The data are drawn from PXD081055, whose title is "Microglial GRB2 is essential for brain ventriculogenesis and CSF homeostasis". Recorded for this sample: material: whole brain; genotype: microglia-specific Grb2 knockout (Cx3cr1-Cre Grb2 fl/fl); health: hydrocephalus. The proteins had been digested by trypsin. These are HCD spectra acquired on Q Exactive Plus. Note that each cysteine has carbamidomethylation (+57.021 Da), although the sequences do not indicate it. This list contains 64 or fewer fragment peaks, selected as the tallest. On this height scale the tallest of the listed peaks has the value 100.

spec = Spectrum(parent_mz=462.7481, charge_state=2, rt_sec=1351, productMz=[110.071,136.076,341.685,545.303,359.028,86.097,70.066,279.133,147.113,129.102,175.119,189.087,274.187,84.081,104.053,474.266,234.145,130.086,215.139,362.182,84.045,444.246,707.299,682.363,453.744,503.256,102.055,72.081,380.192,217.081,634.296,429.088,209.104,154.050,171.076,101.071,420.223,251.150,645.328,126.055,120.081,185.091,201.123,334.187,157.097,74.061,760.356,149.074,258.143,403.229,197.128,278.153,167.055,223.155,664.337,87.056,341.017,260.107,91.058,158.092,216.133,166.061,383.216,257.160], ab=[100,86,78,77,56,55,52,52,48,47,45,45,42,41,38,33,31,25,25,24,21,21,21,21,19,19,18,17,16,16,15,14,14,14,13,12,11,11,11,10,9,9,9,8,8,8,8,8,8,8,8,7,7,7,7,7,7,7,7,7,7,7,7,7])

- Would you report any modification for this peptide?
  No modification to report.

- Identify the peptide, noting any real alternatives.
  * ELHAAEVR - secure

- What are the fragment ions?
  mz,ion
175.119,y1
274.187,y2
403.229,y3
474.266,y4
545.303,y5
682.363,y6
341.685,y6(2+)
380.192,b3
158.092,y1-17
257.160,y2-17
362.182,b3-18
102.055,a1
215.139,a2
453.744,precursor-18(2+)
72.081,imm V
84.045,imm E-18
86.097,imm L/I
110.071,imm H